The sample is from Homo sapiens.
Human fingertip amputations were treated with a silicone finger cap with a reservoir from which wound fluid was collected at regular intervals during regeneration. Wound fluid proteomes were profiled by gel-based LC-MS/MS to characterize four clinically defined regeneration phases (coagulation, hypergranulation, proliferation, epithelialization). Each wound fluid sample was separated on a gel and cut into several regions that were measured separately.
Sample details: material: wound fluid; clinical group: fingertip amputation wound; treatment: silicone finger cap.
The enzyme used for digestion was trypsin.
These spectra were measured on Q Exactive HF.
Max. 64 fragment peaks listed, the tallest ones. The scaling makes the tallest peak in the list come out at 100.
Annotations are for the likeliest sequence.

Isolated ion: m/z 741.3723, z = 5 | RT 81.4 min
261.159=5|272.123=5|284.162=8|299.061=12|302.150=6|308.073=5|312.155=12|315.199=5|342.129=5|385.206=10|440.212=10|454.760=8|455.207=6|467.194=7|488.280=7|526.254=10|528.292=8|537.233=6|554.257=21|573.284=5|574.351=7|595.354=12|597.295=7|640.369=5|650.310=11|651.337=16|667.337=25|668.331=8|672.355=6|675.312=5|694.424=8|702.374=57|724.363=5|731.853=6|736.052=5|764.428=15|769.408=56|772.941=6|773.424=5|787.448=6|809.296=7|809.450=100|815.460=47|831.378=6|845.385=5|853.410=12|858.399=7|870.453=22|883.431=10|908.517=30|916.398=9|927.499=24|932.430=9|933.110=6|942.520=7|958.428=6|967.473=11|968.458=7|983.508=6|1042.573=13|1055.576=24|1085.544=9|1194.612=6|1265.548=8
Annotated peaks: 488.280 y4; 651.337 y5 +Y; 764.428 y6 +L; 927.499 y7 +Y; 772.941 y12²⁺; 932.430 y22³⁺; 595.354 b5; 694.424 b6 +V; 809.450 b7 +D; 908.517 b8 +V; 454.760 b8²⁺; 528.292 b9²⁺ +M[+15.9949]; 883.431 b22³⁺; 640.369 y10-NH3²⁺; 650.310 b11-NH3²⁺
Interpretation: LVRPEVDVM[+15.9949]C[+57.0215]TAFHDNEETFLKKYLYEIAR (90%)
Monoisotopic mass: 3701.8222 Da; Matched intensity: 33%; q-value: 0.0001; Source protein: Albumin (ALB, P02768); Position in protein: 139-168; Taxon: Homo sapiens; Neutral mass: 3701.825 Da; Order not shown by the fragments: L1-E5, C10-E18, T19-K22, E27-R30